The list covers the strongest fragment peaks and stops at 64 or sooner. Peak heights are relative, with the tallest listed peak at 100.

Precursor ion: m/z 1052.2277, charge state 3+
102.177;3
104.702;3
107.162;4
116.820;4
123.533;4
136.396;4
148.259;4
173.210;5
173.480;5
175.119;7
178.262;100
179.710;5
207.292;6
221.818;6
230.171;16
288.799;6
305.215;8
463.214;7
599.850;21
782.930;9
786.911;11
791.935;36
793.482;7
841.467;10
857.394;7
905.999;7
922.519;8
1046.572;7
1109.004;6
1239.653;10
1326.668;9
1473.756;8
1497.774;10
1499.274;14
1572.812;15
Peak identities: 175.119: y1, 793.482: y4, 922.519: y5, 1239.653: y8, 1326.668: y9, 1473.756: y10, 1572.812: y11, 786.911: y11^2, 599.850: b6^2, 791.935: b10^2, 841.467: b11^2, 782.930: b10-18^2, 905.999: b12-18^2, 1046.572: precursor-17^3, 305.215: cleaved tag
First choice: (tmtpro)-K(tmtpro)GSSETPATDVFSSTEEGEK(tmtpro)R
Certainty: 0.90
Error: +0.0 ppm
Bonds covered: 8 of 20
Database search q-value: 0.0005
Protein match: 26S proteasome non-ATPase regulatory subunit 12 (Psmd12, Q9D8W5)
Location: 330-350
Order taken from the database: K1-T6, P7-D10, S14-E16, G18-K20

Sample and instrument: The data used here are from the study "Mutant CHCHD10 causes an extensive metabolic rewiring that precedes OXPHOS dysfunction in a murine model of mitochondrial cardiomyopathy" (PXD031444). Taxonomy: Mus musculus. Enzyme: trypsin. Acquisition: HCD on Orbitrap Fusion Lumos.